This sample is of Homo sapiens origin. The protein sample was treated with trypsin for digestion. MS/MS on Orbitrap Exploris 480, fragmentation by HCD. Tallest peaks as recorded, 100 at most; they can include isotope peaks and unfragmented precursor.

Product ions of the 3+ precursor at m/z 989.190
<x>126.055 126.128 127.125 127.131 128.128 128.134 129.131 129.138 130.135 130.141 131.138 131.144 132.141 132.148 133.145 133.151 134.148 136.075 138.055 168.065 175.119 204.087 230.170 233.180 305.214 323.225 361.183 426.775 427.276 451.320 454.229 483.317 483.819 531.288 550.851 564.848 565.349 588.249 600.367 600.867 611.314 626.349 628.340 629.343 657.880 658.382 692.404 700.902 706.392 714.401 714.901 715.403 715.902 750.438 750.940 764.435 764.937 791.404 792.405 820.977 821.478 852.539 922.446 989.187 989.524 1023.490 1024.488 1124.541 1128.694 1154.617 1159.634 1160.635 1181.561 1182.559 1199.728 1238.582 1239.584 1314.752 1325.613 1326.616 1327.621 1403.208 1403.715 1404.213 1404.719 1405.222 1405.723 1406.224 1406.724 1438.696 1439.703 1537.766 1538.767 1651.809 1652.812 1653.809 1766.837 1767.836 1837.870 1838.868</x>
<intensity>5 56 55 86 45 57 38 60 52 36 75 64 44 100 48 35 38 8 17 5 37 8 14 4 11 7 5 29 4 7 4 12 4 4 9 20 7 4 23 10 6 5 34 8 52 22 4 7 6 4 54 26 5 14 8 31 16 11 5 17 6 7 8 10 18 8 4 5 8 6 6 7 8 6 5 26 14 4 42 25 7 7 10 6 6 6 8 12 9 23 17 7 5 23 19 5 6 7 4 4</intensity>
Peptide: (+304.21)-K(+304.21)DLYAN(+0.98)NVLSGGTTMYPGIADR
Estimated probability: 0.99
Modified residues: a TMTpro tag on the N-terminus, a TMTpro tag on K1 and deamidation on N6
Molecular formula: C118[13C]14H211N29[15N]4O41S
Matched intensity: 89%
Bonds covered: 18 of 21
Interpreted peaks: 126.128 [reporter ion] | 127.125 [reporter ion] | 127.131 [reporter ion] | 128.128 [reporter ion] | 128.134 [reporter ion] | 129.131 [reporter ion] | 129.138 [reporter ion] | 130.135 [reporter ion] | 130.141 [reporter ion] | 131.138 [reporter ion] | 131.144 [reporter ion] | 132.141 [reporter ion] | 132.148 [reporter ion] | 133.145 [reporter ion] | 133.151 [reporter ion] | 134.148 [reporter ion] | 136.075 [imm. Y] | 175.119 [y1] | 305.214 [cleaved tag] | 361.183 [y3] | 426.775 [b2^2] | 427.276 [b2^2 iso1] | 454.229 [PGIAD internal] | 483.317 [b3^2] | 483.819 [b3^2 iso1] | 531.288 [y5] | 564.848 [b4^2] | 565.349 [b4^2 iso1] | 600.367 [b5^2] | 600.867 [b5^2 iso1] | 611.314 [y6-NH3] | 628.340 [y6] | 629.343 [y6 iso1] | 657.880 [b6^2] | 658.382 [b6^2 iso1] | 706.392 [b7-NH3^2] | 714.901 [b7^2] | 715.403 [b7^2 iso1] | 715.902 [b7^2 iso2] | 764.435 [b8^2] | 764.937 [b8^2 iso1] | 791.404 [y7] | 792.405 [y7 iso1] | 820.977 [b9^2] | 821.478 [b9^2 iso1] | 852.539 [b2] | 922.446 [y8] | 989.187 [prec^3] | 989.524 [prec^3 iso1] | 1023.490 [y9] | 1024.488 [y9 iso1] | 1124.541 [y10] | 1128.694 [b4] | 1181.561 [y11] | 1182.559 [y11 iso1] | 1199.728 [b5] | 1238.582 [y12] | 1239.584 [y12 iso1] | 1314.752 [b6] | 1325.613 [y13] | 1326.616 [y13 iso1] | 1327.621 [y13 iso2] | 1438.696 [y14] | 1439.703 [y14 iso1] | 1537.766 [y15] | 1538.767 [y15 iso1] | 1651.809 [y16] | 1652.812 [y16 iso1] | 1653.809 [y16 iso2] | 1766.837 [y17] | 1767.836 [y17 iso1] | 1837.870 [y18] | 1838.868 [y18 iso1]